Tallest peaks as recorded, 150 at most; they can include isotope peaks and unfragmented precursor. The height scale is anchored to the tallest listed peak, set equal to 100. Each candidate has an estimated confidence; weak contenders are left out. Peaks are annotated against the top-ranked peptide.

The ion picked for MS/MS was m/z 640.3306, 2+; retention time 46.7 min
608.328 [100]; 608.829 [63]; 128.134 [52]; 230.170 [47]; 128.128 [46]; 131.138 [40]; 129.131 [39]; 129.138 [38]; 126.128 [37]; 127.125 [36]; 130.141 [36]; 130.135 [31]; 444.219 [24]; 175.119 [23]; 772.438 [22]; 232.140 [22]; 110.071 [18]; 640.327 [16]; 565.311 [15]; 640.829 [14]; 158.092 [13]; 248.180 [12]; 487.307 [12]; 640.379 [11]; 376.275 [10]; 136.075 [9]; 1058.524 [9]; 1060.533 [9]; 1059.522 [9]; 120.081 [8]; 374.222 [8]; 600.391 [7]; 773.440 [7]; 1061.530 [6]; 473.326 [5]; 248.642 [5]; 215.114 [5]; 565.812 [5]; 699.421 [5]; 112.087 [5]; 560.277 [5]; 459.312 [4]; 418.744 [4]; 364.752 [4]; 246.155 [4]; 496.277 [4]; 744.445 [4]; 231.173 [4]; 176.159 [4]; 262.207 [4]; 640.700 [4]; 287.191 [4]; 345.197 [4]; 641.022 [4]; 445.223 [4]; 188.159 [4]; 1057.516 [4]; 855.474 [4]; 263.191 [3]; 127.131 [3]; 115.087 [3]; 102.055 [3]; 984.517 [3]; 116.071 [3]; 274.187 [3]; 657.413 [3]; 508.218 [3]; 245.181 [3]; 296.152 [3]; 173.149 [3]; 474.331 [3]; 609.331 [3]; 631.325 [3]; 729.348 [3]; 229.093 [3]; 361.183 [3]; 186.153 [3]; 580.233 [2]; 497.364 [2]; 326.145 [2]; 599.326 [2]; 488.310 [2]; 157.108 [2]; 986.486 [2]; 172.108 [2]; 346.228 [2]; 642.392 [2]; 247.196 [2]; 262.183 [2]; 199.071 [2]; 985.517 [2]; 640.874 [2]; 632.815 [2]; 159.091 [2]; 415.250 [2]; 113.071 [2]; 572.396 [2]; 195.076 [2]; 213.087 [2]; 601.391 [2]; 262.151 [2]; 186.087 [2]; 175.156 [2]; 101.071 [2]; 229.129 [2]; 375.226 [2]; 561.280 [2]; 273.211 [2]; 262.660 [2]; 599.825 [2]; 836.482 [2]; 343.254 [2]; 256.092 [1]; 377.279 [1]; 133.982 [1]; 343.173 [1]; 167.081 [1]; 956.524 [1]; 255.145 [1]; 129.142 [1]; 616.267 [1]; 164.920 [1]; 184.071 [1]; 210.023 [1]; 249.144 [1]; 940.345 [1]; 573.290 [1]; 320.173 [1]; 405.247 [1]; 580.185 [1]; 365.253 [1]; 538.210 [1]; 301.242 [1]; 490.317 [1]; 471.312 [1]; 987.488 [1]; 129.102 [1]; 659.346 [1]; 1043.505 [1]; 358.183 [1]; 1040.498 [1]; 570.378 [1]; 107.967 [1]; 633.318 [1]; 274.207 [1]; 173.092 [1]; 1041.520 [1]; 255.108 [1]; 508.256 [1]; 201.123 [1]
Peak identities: 175.119 -> y1 +R, 232.140 -> y2 +G, 361.183 -> y3 +E, 508.218 -> y4 +M[Oxidation], 287.191 -> b1 +[TMT6plex]-G, 374.222 -> b2 +S, 487.307 -> b3 +L, 600.391 -> b4 +L, 657.413 -> b5 +G, 772.438 -> b6 +D, 157.108 -> y1-H2O, 158.092 -> y1-NH3, 215.114 -> y2-NH3, 343.173 -> y3-H2O, 444.219 -> y4-CH4SO, 616.267 -> y6-CH4SO, 729.348 -> y7-CH4SO, 855.474 -> b7-CH4SO, 984.517 -> b8-CH4SO, 346.228 -> a2, 459.312 -> a3, 572.396 -> a4, 744.445 -> a6, 608.328 -> p-CH4SO 2+, 631.325 -> p-H2O 2+, 640.327 -> p 2+, 102.055 -> imm. E, 112.087 -> imm. R-NH3, 230.170 -> whole tag, 126.128 -> reporter ion, 127.125 -> reporter ion, 127.131 -> reporter ion, 128.128 -> reporter ion, 128.134 -> reporter ion, 129.131 -> reporter ion, 129.138 -> reporter ion, 129.142 -> reporter ion, 130.135 -> reporter ion, 130.141 -> reporter ion, 131.138 -> reporter ion, 231.173 -> whole tag iso1, 375.226 -> b2 iso1, 445.223 -> y4-CH4SO iso1, 488.310 -> b3 iso1, 601.391 -> b4 iso1, 608.829 -> p-CH4SO 2+ iso1, 609.331 -> p-CH4SO 2+ iso2, 640.829 -> p 2+ iso1, 773.440 -> b6 iso1, 985.517 -> b8-CH4SO iso1
Interpretation: [TMT6plex]-GSLLGDM[Oxidation]EGR [very likely, 90%]
Calculated mass: 1278.6441 Da | Precursor error: +2.0 ppm | Share of listed intensity explained: 73% | Bond coverage: 9 of 9

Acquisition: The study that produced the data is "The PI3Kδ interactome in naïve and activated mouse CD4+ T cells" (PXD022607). Sample organism: Mus musculus. Sample conditions: material: CD4+ T cell blasts; extract: streptavidin affinity purification; mixed: p110δ-AviTag vs control pull-down, unstimulated vs TCR-stimulated. Proteolytic enzyme: trypsin. Data were collected with HCD fragmentation on Q Exactive Plus.